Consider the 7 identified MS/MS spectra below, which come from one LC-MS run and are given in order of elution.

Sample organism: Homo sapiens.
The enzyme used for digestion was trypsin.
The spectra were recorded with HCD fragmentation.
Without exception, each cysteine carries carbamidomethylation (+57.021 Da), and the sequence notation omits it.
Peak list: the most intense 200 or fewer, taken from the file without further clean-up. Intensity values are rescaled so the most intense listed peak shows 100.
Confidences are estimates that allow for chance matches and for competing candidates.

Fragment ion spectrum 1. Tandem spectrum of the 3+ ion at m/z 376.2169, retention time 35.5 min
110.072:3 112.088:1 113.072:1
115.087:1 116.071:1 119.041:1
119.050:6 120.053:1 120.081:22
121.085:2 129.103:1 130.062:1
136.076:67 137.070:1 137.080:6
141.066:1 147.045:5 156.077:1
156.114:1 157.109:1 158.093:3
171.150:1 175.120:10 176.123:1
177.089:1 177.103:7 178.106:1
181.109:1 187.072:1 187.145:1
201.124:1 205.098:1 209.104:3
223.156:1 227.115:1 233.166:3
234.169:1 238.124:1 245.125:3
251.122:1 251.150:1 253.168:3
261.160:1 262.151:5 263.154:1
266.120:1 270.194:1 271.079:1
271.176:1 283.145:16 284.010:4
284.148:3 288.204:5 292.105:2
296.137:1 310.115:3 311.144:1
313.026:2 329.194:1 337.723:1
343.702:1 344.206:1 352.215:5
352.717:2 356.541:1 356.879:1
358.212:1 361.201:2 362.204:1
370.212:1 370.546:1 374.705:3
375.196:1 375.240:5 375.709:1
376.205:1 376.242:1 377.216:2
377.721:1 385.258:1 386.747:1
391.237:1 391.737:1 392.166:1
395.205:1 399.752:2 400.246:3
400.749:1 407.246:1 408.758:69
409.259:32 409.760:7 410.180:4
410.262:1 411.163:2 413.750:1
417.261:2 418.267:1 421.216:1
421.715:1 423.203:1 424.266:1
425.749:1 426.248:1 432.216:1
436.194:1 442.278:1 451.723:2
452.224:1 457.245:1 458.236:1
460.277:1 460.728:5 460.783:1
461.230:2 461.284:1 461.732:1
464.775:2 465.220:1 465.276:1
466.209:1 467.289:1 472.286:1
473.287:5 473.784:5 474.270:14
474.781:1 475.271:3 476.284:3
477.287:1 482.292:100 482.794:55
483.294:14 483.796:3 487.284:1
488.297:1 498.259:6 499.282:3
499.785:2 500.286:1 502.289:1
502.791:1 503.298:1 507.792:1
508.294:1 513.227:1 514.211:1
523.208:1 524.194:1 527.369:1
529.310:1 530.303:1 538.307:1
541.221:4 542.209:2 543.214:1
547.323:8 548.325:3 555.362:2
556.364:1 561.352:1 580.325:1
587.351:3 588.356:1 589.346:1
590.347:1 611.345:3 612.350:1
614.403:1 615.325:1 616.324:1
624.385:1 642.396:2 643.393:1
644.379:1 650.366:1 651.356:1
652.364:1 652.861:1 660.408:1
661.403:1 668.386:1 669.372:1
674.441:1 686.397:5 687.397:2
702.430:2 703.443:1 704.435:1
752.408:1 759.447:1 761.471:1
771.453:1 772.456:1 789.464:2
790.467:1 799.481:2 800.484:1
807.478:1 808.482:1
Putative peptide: YFLRATISR, 0.99
Bonds covered: 8 of 8
Order not shown by the fragments: none
Annotated peaks: R-NH3 immonium (112.088); F immonium (120.081); F immonium isotope (121.085); Y immonium (136.076); Y immonium isotope (137.080); y1-H2O (157.109); y1-NH3 (158.093); y1 (175.120); y1 isotope (176.123); int IS (201.124); int FL-CO (233.166); int FL-CO isotope (234.169); y2-NH3 (245.125); int FL (261.160); y2 (262.151); y2 isotope (263.154); int LR (270.194); a2 (283.145); a2 isotope (284.148); b2 (311.144); int RAT (329.194); y6-NH3 2+ (343.702); y6-NH3 2+ isotope (344.206); y6 2+ (352.215); y6 2+ isotope (352.717); y3-NH3 (358.212); precursor-H2O 3+ (370.212); precursor-H2O 3+ isotope (370.546); y7-H2O 2+ (399.752); y7-NH3 2+ (400.246); y7-NH3 2+ isotope (400.749); y7 2+ (408.758); y7 2+ isotope (409.259); y7 2+ 2nd isotope (409.760); y7 2+ 3rd isotope (410.262); int FLR (417.261); int FLR isotope (418.267); int LRAT (442.278); y8-H2O 2+ (473.287); y4 (476.284); y4 isotope (477.287); y8 2+ (482.292); y8 2+ isotope (482.794); y8 2+ 2nd isotope (483.294); y8 2+ 3rd isotope (483.796); int FLRA (488.297); y5-H2O (529.310); y5 (547.323); y5 isotope (548.325); b4 (580.325); y6-NH3 (686.397); y6-NH3 isotope (687.397); b6 (752.408); y7-NH3 (799.481); y7-NH3 isotope (800.484)

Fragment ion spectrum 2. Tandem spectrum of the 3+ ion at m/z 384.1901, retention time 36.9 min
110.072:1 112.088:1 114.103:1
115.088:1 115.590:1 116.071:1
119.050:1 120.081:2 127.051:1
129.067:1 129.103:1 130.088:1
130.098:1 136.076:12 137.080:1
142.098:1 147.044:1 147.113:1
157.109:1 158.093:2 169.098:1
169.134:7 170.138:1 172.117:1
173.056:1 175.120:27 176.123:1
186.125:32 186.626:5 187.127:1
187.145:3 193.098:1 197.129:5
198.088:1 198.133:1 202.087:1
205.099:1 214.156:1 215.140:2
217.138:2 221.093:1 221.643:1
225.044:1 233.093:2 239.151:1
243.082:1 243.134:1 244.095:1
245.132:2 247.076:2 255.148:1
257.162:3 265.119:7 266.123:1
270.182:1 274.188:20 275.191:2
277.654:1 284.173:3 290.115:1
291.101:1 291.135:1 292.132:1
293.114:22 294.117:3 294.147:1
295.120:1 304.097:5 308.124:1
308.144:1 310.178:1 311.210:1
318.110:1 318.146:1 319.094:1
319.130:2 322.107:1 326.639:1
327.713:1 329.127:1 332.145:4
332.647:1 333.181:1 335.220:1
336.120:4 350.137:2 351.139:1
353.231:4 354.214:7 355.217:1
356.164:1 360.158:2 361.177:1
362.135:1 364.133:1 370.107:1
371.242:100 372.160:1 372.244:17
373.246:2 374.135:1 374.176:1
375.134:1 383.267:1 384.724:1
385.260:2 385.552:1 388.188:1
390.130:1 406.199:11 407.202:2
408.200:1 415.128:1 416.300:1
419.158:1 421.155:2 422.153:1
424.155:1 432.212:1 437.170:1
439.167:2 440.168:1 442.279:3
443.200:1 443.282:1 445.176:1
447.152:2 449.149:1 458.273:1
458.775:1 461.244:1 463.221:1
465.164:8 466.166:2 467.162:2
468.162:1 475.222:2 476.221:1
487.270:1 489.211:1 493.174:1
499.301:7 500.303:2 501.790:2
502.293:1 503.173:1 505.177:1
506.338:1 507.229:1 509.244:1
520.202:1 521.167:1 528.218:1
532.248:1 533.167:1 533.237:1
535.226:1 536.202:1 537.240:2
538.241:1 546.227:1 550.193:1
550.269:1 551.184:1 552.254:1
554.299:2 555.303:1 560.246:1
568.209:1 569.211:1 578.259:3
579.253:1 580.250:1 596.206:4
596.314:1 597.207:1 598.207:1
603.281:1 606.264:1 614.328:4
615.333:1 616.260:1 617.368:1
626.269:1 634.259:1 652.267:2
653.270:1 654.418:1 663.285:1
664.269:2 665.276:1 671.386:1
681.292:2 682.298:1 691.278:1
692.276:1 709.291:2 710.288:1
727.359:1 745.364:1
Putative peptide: YEIMDGAPVR, 0.99
Bonds covered: 8 of 9
Order not shown by the fragments: Y1-E2
Annotated peaks: R-NH3 immonium (112.088); int GA (129.067); Y immonium (136.076); Y immonium isotope (137.080); y1-H2O (157.109); y1-NH3 (158.093); int AP (169.098); int PV-CO (169.134); int PV-CO isotope (170.138); int DG (173.056); y1 (175.120); y1 isotope (176.123); y3 2+ (186.125); y3 2+ isotope (186.626); y3 2+ 2nd isotope (187.127); int PV (197.129); int PV isotope (198.133); int EI-CO (215.140); int IM-CO (217.138); y4 2+ (221.643); int EI (243.134); int DGA (244.095); int IM (245.132); int MD (247.076); y2-NH3 (257.162); a2 (265.119); a2 isotope (266.123); y2 (274.188); y2 isotope (275.191); b2 (293.114); b2 isotope (294.117); b2 2nd isotope (295.120); int MDG (304.097); y3-H2O (353.231); y3-NH3 (354.214); y3-NH3 isotope (355.217); int EIM-H2O (356.164); int IMD (360.158); y3 (371.242); y3 isotope (372.244); y3 2nd isotope (373.246); int EIM (374.176); int MDGA (375.134); b3-H2O (388.188); b3 (406.199); b3 isotope (407.202); y4 (442.279); y4 isotope (443.282); y5 (499.301); y5 isotope (500.303); a4 (509.244); b4 (537.240); b4 isotope (538.241); y6-H2O (596.314); y6 (614.328); y6 isotope (615.333); b5-H2O (634.259); b5 (652.267); b5 isotope (653.270); a6 (681.292); a6 isotope (682.298); b6-H2O (691.278); b6-H2O isotope (692.276); b6 (709.291); y7-H2O (727.359); y7 (745.364)

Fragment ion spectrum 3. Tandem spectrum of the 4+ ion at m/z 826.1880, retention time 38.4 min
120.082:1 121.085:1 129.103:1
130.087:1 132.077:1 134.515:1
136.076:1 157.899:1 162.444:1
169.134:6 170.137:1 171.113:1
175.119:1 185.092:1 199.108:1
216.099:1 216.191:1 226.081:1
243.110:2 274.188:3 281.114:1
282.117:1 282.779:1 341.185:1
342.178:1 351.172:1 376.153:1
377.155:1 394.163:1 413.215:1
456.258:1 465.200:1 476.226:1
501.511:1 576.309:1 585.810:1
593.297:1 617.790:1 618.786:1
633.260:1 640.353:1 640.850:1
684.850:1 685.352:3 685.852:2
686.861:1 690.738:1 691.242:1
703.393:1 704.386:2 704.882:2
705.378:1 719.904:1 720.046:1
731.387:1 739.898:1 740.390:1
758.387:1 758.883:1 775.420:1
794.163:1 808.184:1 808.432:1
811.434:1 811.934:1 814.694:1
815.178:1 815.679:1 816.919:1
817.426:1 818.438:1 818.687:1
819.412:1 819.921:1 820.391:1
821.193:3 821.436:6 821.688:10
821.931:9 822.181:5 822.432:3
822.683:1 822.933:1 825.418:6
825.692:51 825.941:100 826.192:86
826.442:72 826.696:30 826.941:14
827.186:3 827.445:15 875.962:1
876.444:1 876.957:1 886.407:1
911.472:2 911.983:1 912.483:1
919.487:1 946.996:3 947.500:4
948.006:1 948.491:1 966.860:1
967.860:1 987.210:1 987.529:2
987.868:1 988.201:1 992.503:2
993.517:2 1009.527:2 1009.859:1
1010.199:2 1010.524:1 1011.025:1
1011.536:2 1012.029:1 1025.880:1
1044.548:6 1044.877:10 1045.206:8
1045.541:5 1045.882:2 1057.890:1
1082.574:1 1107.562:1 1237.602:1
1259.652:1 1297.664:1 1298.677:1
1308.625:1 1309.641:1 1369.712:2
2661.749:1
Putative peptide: (+42.01)-KGDIVRKSMSHQAAIASQRFEGTTSLGEVR, 0.85
Bonds covered: 10 of 29
Order not shown by the fragments: G2-S10, H11-Q12, A16-S17, Q18-E21, G22-E28
Annotated peaks: F immonium (120.082); b1 (171.113); y1 (175.119); y2 (274.188); y20 3+ (720.046); y13-H2O 2+ (731.387); y13 2+ (740.390); y15 2+ (819.412); y15 2+ isotope (819.921); precursor-H2O 4+ (821.688); precursor-NH3 4+ (821.931); precursor-NH3 4+ isotope (822.181); precursor-NH3 4+ 2nd isotope (822.432); precursor-NH3 4+ 3rd isotope (822.683); y16 2+ (875.962); y17 2+ (911.472); y9 (919.487); y18 2+ (946.996); y18 2+ isotope (947.500); y18 2+ 2nd isotope (948.006); y29 3+ (1044.548); y29 3+ isotope (1044.877); y29 3+ 2nd isotope (1045.206); y29 3+ 3rd isotope (1045.541)

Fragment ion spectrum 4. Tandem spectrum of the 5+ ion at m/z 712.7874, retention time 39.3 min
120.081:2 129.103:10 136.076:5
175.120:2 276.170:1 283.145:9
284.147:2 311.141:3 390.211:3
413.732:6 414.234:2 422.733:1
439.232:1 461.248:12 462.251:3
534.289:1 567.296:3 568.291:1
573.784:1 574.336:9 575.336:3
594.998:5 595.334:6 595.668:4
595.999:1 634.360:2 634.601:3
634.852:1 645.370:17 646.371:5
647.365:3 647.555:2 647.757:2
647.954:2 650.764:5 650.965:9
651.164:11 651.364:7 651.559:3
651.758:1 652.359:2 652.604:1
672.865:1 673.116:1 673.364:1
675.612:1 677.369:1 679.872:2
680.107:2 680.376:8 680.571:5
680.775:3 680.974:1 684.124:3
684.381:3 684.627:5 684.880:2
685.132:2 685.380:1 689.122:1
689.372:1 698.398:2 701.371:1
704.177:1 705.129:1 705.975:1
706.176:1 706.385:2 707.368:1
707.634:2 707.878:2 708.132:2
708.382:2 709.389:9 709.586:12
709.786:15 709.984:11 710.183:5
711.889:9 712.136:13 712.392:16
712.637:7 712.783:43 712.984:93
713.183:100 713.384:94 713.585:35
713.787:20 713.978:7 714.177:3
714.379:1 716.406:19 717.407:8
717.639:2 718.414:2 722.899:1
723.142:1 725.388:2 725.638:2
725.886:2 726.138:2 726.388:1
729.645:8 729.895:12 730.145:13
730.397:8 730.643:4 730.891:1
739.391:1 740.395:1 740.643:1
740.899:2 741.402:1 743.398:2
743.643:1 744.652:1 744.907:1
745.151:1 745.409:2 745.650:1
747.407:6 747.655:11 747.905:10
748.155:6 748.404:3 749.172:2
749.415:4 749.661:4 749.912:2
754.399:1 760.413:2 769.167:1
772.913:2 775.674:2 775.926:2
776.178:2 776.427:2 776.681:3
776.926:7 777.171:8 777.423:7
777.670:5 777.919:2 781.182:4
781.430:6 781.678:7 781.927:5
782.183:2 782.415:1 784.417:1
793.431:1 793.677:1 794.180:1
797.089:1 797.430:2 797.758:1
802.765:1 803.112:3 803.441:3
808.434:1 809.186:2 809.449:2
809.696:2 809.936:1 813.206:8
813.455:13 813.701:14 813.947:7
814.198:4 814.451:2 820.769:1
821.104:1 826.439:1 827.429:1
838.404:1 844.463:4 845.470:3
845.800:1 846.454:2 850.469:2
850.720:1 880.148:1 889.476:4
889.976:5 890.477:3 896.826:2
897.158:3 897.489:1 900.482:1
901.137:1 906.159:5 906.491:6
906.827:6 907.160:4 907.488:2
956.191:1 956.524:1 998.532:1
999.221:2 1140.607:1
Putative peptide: YFKQQEVVLWRKGDIVRKSMSHQAAIASQR, 0.90
Bonds covered: 11 of 29
Order not shown by the fragments: Y1-F2, Q5-D14, I15-H22, S28-Q29
Annotated peaks: F immonium (120.081); Y immonium (136.076); y1 (175.120); a2 (283.145); a2 isotope (284.147); b2 (311.141); y3 (390.211); y8-H2O 2+ (413.732); int KGDI (414.234); y8 2+ (422.733); b3 (439.232); y4 (461.248); y4 isotope (462.251); b4 (567.296); y5 (574.336); y5 isotope (575.336); y16 3+ (594.998); y16 3+ isotope (595.334); y16 3+ 2nd isotope (595.668); y16 3+ 3rd isotope (595.999); y6 (645.370); y6 isotope (646.371); y28 5+ (650.764); y28 5+ isotope (650.965); y28 5+ 2nd isotope (651.164); y28 5+ 3rd isotope (651.364); y7-H2O (698.398); precursor-NH3 5+ (709.389); precursor-NH3 5+ isotope (709.586); precursor-NH3 5+ 2nd isotope (709.786); precursor-NH3 5+ 3rd isotope (709.984); y7 (716.406); y7 isotope (717.407); y7 2nd isotope (718.414); y15-H2O 2+ (826.439); y8-NH3 (827.429); y8 (844.463); y8 isotope (845.470); b14 2+ (889.476); b14 2+ isotope (889.976); b14 2+ 2nd isotope (890.477); b22 3+ (906.159); b22 3+ isotope (906.491); b22 3+ 2nd isotope (906.827); b22 3+ 3rd isotope (907.160)

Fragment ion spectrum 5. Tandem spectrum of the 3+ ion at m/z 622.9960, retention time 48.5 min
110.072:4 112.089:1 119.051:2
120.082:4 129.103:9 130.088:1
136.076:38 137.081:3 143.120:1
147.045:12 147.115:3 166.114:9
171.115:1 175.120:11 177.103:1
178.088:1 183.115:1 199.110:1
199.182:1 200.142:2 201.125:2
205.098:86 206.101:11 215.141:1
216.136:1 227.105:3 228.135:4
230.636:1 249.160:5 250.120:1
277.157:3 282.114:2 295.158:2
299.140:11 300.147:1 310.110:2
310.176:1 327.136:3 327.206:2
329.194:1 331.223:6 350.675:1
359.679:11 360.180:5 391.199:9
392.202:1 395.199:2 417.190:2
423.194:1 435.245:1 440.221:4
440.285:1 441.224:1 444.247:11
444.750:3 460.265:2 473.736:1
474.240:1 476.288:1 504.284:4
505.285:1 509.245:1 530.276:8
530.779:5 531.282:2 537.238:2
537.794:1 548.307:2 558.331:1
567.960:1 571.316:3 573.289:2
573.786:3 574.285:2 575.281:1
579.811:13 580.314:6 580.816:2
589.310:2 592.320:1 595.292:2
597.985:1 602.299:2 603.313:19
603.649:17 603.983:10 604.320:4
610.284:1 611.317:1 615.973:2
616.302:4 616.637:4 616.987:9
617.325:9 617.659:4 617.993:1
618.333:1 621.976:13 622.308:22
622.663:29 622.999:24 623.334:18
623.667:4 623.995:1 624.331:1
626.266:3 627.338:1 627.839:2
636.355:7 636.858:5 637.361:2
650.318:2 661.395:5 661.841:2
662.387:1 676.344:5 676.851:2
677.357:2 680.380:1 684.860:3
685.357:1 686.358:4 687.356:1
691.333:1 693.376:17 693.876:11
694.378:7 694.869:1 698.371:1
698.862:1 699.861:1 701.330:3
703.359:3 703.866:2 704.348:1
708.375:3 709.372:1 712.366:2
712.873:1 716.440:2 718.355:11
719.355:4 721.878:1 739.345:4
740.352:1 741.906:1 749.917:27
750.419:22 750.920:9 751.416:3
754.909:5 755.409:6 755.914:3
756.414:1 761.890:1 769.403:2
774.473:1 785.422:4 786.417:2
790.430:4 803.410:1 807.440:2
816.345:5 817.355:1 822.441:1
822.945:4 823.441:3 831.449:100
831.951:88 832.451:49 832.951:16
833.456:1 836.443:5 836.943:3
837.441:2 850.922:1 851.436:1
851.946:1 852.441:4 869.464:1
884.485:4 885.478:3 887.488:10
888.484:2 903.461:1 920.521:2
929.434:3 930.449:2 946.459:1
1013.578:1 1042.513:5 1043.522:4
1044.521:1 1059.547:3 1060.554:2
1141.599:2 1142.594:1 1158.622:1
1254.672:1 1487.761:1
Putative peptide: (+42.01)-YYLNLVLIDEEERR, 0.90
Bonds covered: 13 of 13
Order not shown by the fragments: none
Annotated peaks: R-NH3 immonium (112.089); Y immonium (136.076); Y immonium isotope (137.081); y2 2+ (166.114); y1 (175.120); a1 (178.088); int LN-CO (200.142); int LN (228.135); y3 2+ (230.636); int YL-CO (249.160); int YL (277.157); y4 2+ (295.158); int NLV (327.206); y2 (331.223); y5-H2O 2+ (350.675); y5 2+ (359.679); y5 2+ isotope (360.180); int YLN (391.199); int YLN isotope (392.202); y6 2+ (417.190); y3 (460.265); y7 2+ (473.736); y7 2+ isotope (474.240); int YLNL (504.284); int YLNL isotope (505.285); y8 2+ (530.276); y8 2+ isotope (530.779); y8 2+ 2nd isotope (531.282); y9 2+ (579.811); y9 2+ isotope (580.314); y9 2+ 2nd isotope (580.816); y4 (589.310); precursor-H2O 3+ (616.987); precursor-H2O 3+ isotope (617.325); precursor-H2O 3+ 2nd isotope (617.659); precursor-H2O 3+ 3rd isotope (617.993); y10-NH3 2+ (627.839); y10 2+ (636.355); y10 2+ isotope (636.858); y10 2+ 2nd isotope (637.361); y11-NH3 2+ (684.860); y11-NH3 2+ isotope (685.357); y11 2+ (693.376); y11 2+ isotope (693.876); y11 2+ 2nd isotope (694.378); y5-NH3 (701.330); y5 (718.355); y5 isotope (719.355); y12 2+ (749.917); y12 2+ isotope (750.419); y12 2+ 2nd isotope (750.920); y12 2+ 3rd isotope (751.416); y6-NH3 (816.345); y6-NH3 isotope (817.355); y13-H2O 2+ (822.441); y13-NH3 2+ (822.945); y13-NH3 2+ isotope (823.441); y13 2+ (831.449); y13 2+ isotope (831.951); y13 2+ 2nd isotope (832.451); y13 2+ 3rd isotope (832.951); y7-NH3 (929.434); y7 (946.459); y8-NH3 (1042.513); y8-NH3 isotope (1043.522); y8-NH3 2nd isotope (1044.521); y8 (1059.547); y8 isotope (1060.554); y9-NH3 (1141.599); y9-NH3 isotope (1142.594); y9 (1158.622); y10-NH3 (1254.672)

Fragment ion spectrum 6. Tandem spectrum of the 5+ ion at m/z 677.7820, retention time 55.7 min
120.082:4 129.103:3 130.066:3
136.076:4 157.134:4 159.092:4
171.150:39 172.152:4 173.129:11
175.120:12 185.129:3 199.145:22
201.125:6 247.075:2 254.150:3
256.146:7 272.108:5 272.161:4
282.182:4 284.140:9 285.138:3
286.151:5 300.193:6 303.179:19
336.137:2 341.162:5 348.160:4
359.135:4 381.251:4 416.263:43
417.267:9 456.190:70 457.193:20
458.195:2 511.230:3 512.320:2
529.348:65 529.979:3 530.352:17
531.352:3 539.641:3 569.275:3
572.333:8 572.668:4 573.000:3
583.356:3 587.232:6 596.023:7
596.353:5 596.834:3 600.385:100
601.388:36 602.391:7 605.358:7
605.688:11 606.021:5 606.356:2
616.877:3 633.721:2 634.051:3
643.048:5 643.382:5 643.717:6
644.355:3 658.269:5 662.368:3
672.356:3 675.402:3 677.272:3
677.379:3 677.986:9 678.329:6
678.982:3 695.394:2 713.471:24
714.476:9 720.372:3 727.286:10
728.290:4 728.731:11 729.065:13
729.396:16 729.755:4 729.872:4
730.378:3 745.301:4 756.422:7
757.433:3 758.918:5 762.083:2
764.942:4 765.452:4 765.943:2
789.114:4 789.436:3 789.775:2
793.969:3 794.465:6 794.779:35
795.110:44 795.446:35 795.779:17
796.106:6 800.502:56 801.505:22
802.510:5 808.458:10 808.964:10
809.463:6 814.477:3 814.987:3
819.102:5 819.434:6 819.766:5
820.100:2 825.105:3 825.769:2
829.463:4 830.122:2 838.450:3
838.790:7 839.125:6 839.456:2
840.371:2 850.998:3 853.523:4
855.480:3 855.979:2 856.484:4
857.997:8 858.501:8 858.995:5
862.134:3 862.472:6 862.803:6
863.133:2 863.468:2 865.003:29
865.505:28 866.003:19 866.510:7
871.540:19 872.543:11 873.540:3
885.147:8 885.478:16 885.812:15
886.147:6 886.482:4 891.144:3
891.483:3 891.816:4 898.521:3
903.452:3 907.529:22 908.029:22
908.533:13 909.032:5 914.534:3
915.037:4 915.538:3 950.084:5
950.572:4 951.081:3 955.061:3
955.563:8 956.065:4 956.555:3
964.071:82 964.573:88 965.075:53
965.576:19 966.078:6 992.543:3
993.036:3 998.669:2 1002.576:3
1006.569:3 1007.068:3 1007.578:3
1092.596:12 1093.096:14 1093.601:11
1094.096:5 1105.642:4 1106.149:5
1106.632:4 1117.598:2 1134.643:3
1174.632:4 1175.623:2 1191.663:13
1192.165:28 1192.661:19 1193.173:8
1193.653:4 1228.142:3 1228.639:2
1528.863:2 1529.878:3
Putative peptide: VVTVGQFKIGLIHGHQVIPWGDMASLALLQR via the M+1 peak, 0.90
Bonds covered: 18 of 30
Order not shown by the fragments: V4-H15
Annotated peaks: F immonium (120.082); int LA-CO (157.134); W immonium (159.092); a2 (171.150); a2 isotope (172.152); int VT-CO (173.129); y1 (175.120); int LA (185.129); b2 (199.145); int VT (201.125); int DM (247.075); int ASL-H2O (254.150); int PW-CO (256.146); int ASL (272.161); b3-H2O (282.182); int PW (284.140); y2-NH3 (286.151); b3 (300.193); y2 (303.179); int PWG (341.162); int WGD (359.135); b4-H2O (381.251); y3 (416.263); y3 isotope (417.267); int PWGD (456.190); int PWGD isotope (457.193); int PWGD 2nd isotope (458.195); y4-NH3 (512.320); y4 (529.348); y4 isotope (530.352); y4 2nd isotope (531.352); b16 3+ (572.333); b16 3+ isotope (572.668); b16 3+ 2nd isotope (573.000); y5-NH3 (583.356); int PWGDM (587.232); y5 (600.385); y5 isotope (601.388); y5 2nd isotope (602.391); b17 3+ (605.358); b17 3+ isotope (605.688); b17 3+ 2nd isotope (606.021); b17 3+ 3rd isotope (606.356); b18 3+ (643.048); b18 3+ isotope (643.382); b18 3+ 2nd isotope (643.717); int PWGDMA (658.269); b19 3+ (675.402); y6 (713.471); y6 isotope (714.476); b15 2+ (793.969); b15 2+ isotope (794.465); b22 3+ (794.779); b22 3+ isotope (795.110); b22 3+ 2nd isotope (795.446); b22 3+ 3rd isotope (795.779); y7 (800.502); y7 isotope (801.505); y7 2nd isotope (802.510); b23 3+ (838.450); b23 3+ isotope (838.790); b23 3+ 2nd isotope (839.125); b23 3+ 3rd isotope (839.456); y8-H2O (853.523); b16 2+ (857.997); b16 2+ isotope (858.501); b16 2+ 2nd isotope (858.995); b24 3+ (862.134); b24 3+ isotope (862.472); b24 3+ 2nd isotope (862.803); b24 3+ 3rd isotope (863.133); y8 (871.540); y8 isotope (872.543); y8 2nd isotope (873.540); b25 3+ (891.144); b25 3+ isotope (891.483); b25 3+ 2nd isotope (891.816); b17-H2O 2+ (898.521); b17 2+ (907.529); b17 2+ isotope (908.029); b17 2+ 2nd isotope (908.533); b17 2+ 3rd isotope (909.032); b18-H2O 2+ (955.061); b9-NH3 (955.563); b18 2+ (964.071); b18 2+ isotope (964.573); b18 2+ 2nd isotope (965.075); b18 2+ 3rd isotope (965.576); y9 (1002.576); b20 2+ (1105.642); b20 2+ isotope (1106.149); y10 (1117.598); y11 (1174.632); b22 2+ (1191.663); b22 2+ isotope (1192.165); b22 2+ 2nd isotope (1192.661); b22 2+ 3rd isotope (1193.173)

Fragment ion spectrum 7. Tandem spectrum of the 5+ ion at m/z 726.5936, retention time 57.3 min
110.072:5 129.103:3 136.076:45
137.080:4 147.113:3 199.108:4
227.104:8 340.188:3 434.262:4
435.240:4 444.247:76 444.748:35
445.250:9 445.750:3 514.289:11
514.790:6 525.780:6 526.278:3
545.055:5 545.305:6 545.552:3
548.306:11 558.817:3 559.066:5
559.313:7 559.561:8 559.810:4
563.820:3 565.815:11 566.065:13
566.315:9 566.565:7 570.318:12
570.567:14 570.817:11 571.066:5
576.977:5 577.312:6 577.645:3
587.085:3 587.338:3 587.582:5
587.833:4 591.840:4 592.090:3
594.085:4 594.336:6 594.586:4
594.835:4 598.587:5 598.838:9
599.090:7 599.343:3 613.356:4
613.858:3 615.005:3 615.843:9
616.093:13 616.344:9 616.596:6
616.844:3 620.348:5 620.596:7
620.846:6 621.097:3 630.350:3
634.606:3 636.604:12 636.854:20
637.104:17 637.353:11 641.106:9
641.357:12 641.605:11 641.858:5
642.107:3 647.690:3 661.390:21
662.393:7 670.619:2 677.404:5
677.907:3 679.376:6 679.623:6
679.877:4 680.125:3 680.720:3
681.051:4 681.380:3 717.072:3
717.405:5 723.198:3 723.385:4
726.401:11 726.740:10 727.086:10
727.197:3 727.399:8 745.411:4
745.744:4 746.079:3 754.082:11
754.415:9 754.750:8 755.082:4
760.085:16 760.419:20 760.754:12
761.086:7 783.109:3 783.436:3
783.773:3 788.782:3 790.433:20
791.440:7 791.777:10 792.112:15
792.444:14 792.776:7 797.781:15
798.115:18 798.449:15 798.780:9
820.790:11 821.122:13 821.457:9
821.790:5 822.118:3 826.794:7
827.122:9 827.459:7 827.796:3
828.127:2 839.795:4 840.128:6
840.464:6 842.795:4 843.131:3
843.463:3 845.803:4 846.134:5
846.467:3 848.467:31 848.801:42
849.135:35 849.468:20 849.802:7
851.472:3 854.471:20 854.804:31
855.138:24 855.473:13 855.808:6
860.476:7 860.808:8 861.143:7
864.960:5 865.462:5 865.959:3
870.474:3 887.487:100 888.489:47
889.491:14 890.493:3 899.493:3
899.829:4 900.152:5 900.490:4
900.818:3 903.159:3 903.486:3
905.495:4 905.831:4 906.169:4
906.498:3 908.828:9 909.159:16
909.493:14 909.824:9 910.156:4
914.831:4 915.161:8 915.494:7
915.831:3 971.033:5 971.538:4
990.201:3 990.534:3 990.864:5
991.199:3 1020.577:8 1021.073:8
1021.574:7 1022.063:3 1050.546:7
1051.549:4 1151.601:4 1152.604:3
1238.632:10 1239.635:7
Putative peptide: ATISRRLNDVVKEMDIVVHTLSTYPELNSSIK, 0.99
Bonds covered: 17 of 31
Order not shown by the fragments: A1-D9, E13-D15, I16-V17, H19-T20, S29-I31
Annotated peaks: H immonium (110.072); y1-H2O (129.103); Y immonium (136.076); Y immonium isotope (137.080); y1 (147.113); int PE-CO (199.108); int PE (227.104); int PEL (340.188); y4 (434.262); y8-H2O 2+ (435.240); y8 2+ (444.247); y8 2+ isotope (444.748); y8 2+ 2nd isotope (445.250); y8 2+ 3rd isotope (445.750); b9 2+ (514.289); b9 2+ isotope (514.790); y9 2+ (525.780); y9 2+ isotope (526.278); y5 (548.306); b10 2+ (563.820); b15 3+ (576.977); b15 3+ isotope (577.312); b15 3+ 2nd isotope (577.645); b11 2+ (613.356); b11 2+ isotope (613.858); b17 3+ (647.690); y6 (661.390); y6 isotope (662.393); b12 2+ (677.404); b12 2+ isotope (677.907); b18 3+ (680.720); b18 3+ isotope (681.051); b18 3+ 2nd isotope (681.380); precursor-NH3 5+ (723.198); b20 3+ (760.085); b20 3+ isotope (760.419); b20 3+ 2nd isotope (760.754); b20 3+ 3rd isotope (761.086); y7 (790.433); y7 isotope (791.440); b21 3+ (797.781); b21 3+ isotope (798.115); b21 3+ 2nd isotope (798.449); b21 3+ 3rd isotope (798.780); b22 3+ (826.794); b22 3+ isotope (827.122); b22 3+ 2nd isotope (827.459); b22 3+ 3rd isotope (827.796); b23 3+ (860.476); b23 3+ isotope (860.808); b23 3+ 2nd isotope (861.143); b15 2+ (864.960); b15 2+ isotope (865.462); b15 2+ 2nd isotope (865.959); y8 (887.487); y8 isotope (888.489); y8 2nd isotope (889.491); y8 3rd isotope (890.493); b24 3+ (914.831); b24 3+ isotope (915.161); b24 3+ 2nd isotope (915.494); b24 3+ 3rd isotope (915.831); b17 2+ (971.033); b17 2+ isotope (971.538); b26 3+ (990.201); b26 3+ isotope (990.534); b26 3+ 2nd isotope (990.864); b26 3+ 3rd isotope (991.199); b18 2+ (1020.577); b18 2+ isotope (1021.073); b18 2+ 2nd isotope (1021.574); y9 (1050.546); y9 isotope (1051.549); y10 (1151.601); y10 isotope (1152.604); y11 (1238.632); y11 isotope (1239.635)